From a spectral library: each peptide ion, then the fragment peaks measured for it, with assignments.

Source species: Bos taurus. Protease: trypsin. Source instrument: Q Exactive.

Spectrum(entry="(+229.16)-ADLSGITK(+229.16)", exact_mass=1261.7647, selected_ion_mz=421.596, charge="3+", MZ=[786.458, 758.463, 673.373, 672.373, 655.362, 647.432, 646.372, 645.378, 643.362, 629.416, 616.352, 615.352, 598.340, 590.410, 588.358, 586.337, 529.319, 505.321, 501.324, 489.366, 487.309, 477.324, 476.322, 459.318, 433.299, 428.278, 416.235, 415.589, 415.232, 413.275, 407.271, 392.742, 376.276, 375.275, 370.260, 367.229, 355.596, 344.251, 343.255, 318.234, 315.215, 314.188, 303.224, 301.208, 299.674, 285.853, 273.213, 272.160, 248.181, 239.166, 230.171, 215.139, 188.160, 176.160, 175.157, 175.119, 173.150, 171.113, 170.121, 143.118, 136.076, 120.081, 110.072, 102.056], i=[2, 3, 57, 2, 10, 4, 2, 7, 2, 2, 27, 2, 8, 3, 6, 2, 23, 2, 5, 2, 5, 100, 5, 3, 6, 2, 78, 2, 3, 3, 3, 2, 57, 2, 3, 2, 3, 5, 2, 2, 2, 2, 2, 10, 11, 2, 5, 2, 22, 4, 37, 2, 3, 3, 2, 4, 2, 2, 3, 16, 2, 9, 29, 3], assignment=["b(6)", "a(6)", "b(5)", "", "b(5)-H2O", "y(4)", "", "a(5)", "", "y(4)-H2O", "b(4)", "", "b(4)-H2O", "y(3)", "a(4)", "", "b(3)", "", "a(3)", "", "", "y(2)", "", "y(2)-H2O", "", "", "b(2)", "prec-H2O^3", "", "", "", "", "y(1)", "", "", "", "", "", "", "", "y(4)-H2O^2", "", "", "b(1)", "", "", "a(1)", "int(GIT)", "", "y(2)^2", "cleaved tag", "int(IT)", "", "", "", "", "", "int(GI)", "", "int(GI-CO)", "", "", "", ""])
Match confidence: high

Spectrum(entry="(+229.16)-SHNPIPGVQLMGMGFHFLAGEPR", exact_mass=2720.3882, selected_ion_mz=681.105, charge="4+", MZ=[1562.755, 1449.679, 1318.637, 1261.614, 1130.573, 1073.557, 972.484, 926.485, 837.401, 789.424, 778.441, 750.448, 665.358, 643.350, 642.357, 568.304, 567.302, 565.309, 540.308, 529.273, 495.293, 473.329, 467.299, 458.235, 454.261, 436.252, 426.267, 389.723, 382.208, 376.276, 375.726, 367.212, 354.213, 337.188, 333.182, 332.681, 319.184, 317.202, 284.656, 284.154, 275.651, 272.172, 271.180, 270.658, 255.145, 254.149, 248.181, 242.150, 230.170, 227.634, 226.155, 214.156, 213.637, 183.149, 175.119, 159.092, 158.092, 155.082, 136.076, 120.081, 116.071, 110.072, 104.053, 101.071], i=[4, 8, 11, 2, 8, 2, 5, 6, 2, 7, 5, 3, 4, 2, 5, 38, 2, 2, 5, 6, 5, 5, 4, 4, 26, 2, 4, 3, 14, 5, 15, 6, 3, 2, 41, 2, 6, 5, 100, 4, 3, 27, 3, 5, 6, 12, 4, 3, 9, 12, 6, 3, 13, 17, 8, 7, 2, 23, 9, 11, 4, 13, 2, 4], assignment=["y(14)", "y(13)", "y(12)", "y(11)", "y(10)", "y(9)", "y(18)^2", "y(8)", "y(15)-NH3^2", "y(7)", "b(5)", "a(5)", "b(4)", "", "y(6)", "b(3)", "", "", "a(3)", "y(5)", "int(PGVQL)", "", "", "y(4)", "b(2)", "b(2)-H2O", "a(2)", "b(5)^2", "int(PGVQ)", "", "", "", "", "", "b(4)^2", "", "", "b(1)", "b(3)^2", "", "b(3)-H2O^2", "y(2)", "", "", "y(2)-NH3", "int(PGV)", "", "int(QL)", "cleaved tag", "b(2)^2", "", "int(QL-CO)", "", "", "y(1)", "", "y(1)-NH3", "int(PG)", "", "F immonium", "", "H immonium", "M immonium", "Q immonium"])
Match confidence: high

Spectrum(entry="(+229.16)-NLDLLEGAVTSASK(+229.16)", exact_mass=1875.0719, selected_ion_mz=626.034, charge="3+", MZ=[1055.596, 984.544, 967.476, 927.536, 915.445, 901.520, 820.407, 808.478, 801.369, 798.493, 791.006, 768.377, 756.408, 740.382, 737.440, 726.485, 722.425, 685.408, 676.951, 675.425, 662.954, 645.868, 621.387, 621.308, 620.409, 606.421, 593.313, 590.372, 584.316, 577.323, 572.324, 534.346, 515.342, 513.278, 505.320, 492.787, 492.261, 491.304, 484.242, 463.308, 430.287, 416.226, 399.751, 376.277, 284.124, 272.172, 257.143, 255.145, 248.181, 242.114, 230.171, 227.103, 219.150, 217.098, 199.108, 198.088, 187.072, 159.077, 143.118, 133.043, 120.081, 110.072, 103.055, 102.056], i=[9, 7, 6, 4, 5, 4, 9, 8, 9, 12, 6, 19, 4, 5, 6, 5, 14, 24, 9, 7, 4, 4, 8, 16, 10, 4, 4, 9, 6, 6, 15, 11, 13, 22, 11, 4, 9, 15, 8, 18, 7, 4, 6, 30, 4, 4, 5, 8, 5, 4, 29, 5, 4, 5, 6, 5, 4, 4, 4, 5, 100, 4, 5, 12], assignment=["b(8)", "", "", "b(6)", "", "", "", "", "", "b(5)", "", "", "", "", "", "", "y(5)", "b(4)", "", "", "", "", "", "", "", "", "", "", "", "", "b(3)", "y(3)", "", "", "", "", "", "", "", "y(2)", "", "", "", "y(1)", "", "", "", "", "", "", "cleaved tag", "", "", "", "", "", "", "", "", "", "", "", "", "E immonium"])
Match confidence: high

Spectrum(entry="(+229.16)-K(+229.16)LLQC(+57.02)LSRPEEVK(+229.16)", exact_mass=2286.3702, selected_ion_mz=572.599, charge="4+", MZ=[987.562, 987.066, 830.482, 805.465, 794.442, 780.429, 779.933, 737.899, 720.946, 711.089, 710.754, 705.417, 704.451, 690.439, 687.078, 673.867, 651.403, 607.891, 604.387, 591.366, 574.318, 566.993, 558.280, 554.386, 551.346, 537.354, 527.376, 523.345, 522.306, 506.774, 504.334, 487.294, 486.787, 486.644, 475.343, 473.328, 471.331, 463.755, 414.291, 407.301, 393.305, 376.275, 375.254, 350.760, 338.182, 336.762, 321.155, 301.207, 294.218, 280.220, 273.212, 248.180, 230.170, 224.103, 206.093, 188.160, 175.156, 175.119, 158.092, 136.076, 120.081, 115.087, 112.087, 110.072], i=[10, 6, 11, 24, 4, 8, 6, 6, 4, 35, 24, 4, 6, 3, 5, 4, 4, 3, 5, 7, 4, 4, 8, 14, 7, 5, 9, 4, 4, 14, 4, 4, 3, 4, 6, 36, 9, 4, 12, 9, 5, 100, 3, 7, 73, 6, 6, 14, 7, 7, 6, 10, 55, 10, 6, 6, 4, 21, 6, 23, 8, 4, 5, 9], assignment=["", "", "y(5)", "", "y(11)^2", "", "", "y(10)^2", "b(8)-NH3^2", "", "", "", "", "", "", "y(9)^2", "b(7)^2", "b(6)^2", "y(3)", "", "", "", "", "", "b(5)^2", "", "", "", "", "", "", "", "", "b(8)^3", "y(2)", "", "b(4)^2", "", "", "b(3)^2", "", "y(1)", "", "b(2)^2", "", "", "", "", "b(1)^2", "", "", "", "cleaved tag", "", "", "", "", "", "", "", "", "", "R-NH3 immonium", ""])
Match confidence: high